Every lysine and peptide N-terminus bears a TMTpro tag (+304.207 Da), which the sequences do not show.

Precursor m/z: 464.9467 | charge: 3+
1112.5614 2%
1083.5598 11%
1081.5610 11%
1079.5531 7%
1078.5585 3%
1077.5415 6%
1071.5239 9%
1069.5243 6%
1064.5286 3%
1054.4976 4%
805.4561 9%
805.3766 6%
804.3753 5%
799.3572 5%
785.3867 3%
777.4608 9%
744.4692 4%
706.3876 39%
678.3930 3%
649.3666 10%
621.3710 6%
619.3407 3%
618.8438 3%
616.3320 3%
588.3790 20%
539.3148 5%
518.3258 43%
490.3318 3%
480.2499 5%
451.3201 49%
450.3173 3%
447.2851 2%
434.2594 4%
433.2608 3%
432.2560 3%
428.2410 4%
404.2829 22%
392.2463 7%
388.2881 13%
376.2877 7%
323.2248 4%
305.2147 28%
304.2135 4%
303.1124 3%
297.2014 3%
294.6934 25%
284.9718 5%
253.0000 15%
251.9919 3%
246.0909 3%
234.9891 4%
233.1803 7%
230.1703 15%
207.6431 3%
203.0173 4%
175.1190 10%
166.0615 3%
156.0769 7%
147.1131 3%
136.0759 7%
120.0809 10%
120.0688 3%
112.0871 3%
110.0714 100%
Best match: VNMGVHK
Match probability: 99%
Calculated mass: 1391.8204 Da | Mass error: -1.6 ppm | Matched intensity: 60% | Cleavages seen: 6 of 6 | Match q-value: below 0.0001 | Residues whose order the peaks leave open: none
Identified fragments:
* 110.0714 = imm. H
* 246.0909 = int. NM
* 294.6934 = y2^2
* 303.1124 = int. NMG
* 305.2147 = whole tag
* 376.2877 = a1
* 404.2829 = b1
* 451.3201 = y1
* 490.3318 = a2
* 518.3258 = b2
* 588.3790 = y2
* 621.3710 = a3
* 649.3666 = b3
* 678.3930 = a4
* 706.3876 = b4
* 744.4692 = y4
* 777.4608 = a5
* 805.4561 = b5

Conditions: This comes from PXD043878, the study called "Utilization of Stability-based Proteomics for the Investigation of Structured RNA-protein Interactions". Organism: Homo sapiens. Sample details: strain: LNCaP; material: nuclear lysate. Enzyme used for proteolysis: trypsin. Mass spectrometer: Orbitrap Exploris 480. Fragmentation method: HCD.